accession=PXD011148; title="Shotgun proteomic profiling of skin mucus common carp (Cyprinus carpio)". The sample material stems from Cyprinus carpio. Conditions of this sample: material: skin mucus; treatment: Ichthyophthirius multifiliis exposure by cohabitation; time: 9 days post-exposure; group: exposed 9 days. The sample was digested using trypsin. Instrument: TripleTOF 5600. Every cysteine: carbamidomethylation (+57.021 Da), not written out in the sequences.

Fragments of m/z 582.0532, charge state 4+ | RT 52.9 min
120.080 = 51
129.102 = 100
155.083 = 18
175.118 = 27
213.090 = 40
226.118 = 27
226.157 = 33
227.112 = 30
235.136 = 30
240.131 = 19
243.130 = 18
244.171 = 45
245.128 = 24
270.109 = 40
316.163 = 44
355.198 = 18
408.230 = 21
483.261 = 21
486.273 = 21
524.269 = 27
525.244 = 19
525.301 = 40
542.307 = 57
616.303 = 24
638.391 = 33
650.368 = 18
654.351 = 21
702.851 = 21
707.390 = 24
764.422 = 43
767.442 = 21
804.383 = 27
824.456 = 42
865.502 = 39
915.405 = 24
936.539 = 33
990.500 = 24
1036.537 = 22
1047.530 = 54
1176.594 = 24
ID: APKVEIEGPDIEGPEGGFKMPK, 99%
Molecular formula: C104H165N25O33S; Cleavages seen: 13 of 21; Order not fixed by the main ion series: A1-E5, P14-E15, F18-M20, P21-K22
Ion assignments:
ion	m/z
y2	244.171
y5	650.368
y6	707.390
y7	764.422
y9	990.500
y10	1047.530
y10++	524.269
y11	1176.594
y13++	702.851
b5	525.301
b6	638.391
b7	767.442
b8	824.456
b10	1036.537
y1-H2O	129.102
y2-H2O	226.157
y4-NH3	486.273
int GPD	270.109
imm. F	120.080